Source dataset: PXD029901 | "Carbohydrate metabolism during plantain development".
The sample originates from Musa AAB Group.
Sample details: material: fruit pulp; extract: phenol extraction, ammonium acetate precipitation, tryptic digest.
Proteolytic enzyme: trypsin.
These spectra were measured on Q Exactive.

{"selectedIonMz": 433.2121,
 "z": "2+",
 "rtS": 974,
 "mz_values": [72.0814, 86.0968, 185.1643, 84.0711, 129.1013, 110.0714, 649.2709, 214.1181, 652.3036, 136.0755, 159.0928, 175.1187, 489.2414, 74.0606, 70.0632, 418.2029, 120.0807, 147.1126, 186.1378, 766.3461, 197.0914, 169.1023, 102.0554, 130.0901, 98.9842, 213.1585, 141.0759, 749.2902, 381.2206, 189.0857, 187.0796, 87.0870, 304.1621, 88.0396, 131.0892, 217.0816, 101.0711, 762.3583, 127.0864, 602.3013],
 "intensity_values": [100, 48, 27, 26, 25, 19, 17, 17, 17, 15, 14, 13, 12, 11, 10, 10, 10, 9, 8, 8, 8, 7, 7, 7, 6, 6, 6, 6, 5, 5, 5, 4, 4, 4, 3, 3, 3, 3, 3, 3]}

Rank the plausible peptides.
VNYANER
P(correct): 0.99

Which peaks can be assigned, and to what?
72.0814 → imm V
102.0554 → imm E
136.0755 → imm Y
175.1187 → y1
197.0914 → b2-NH3
214.1181 → b2
304.1621 → y2
418.2029 → y3
489.2414 → y4
652.3036 → y5
766.3461 → y6

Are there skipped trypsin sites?
None were missed.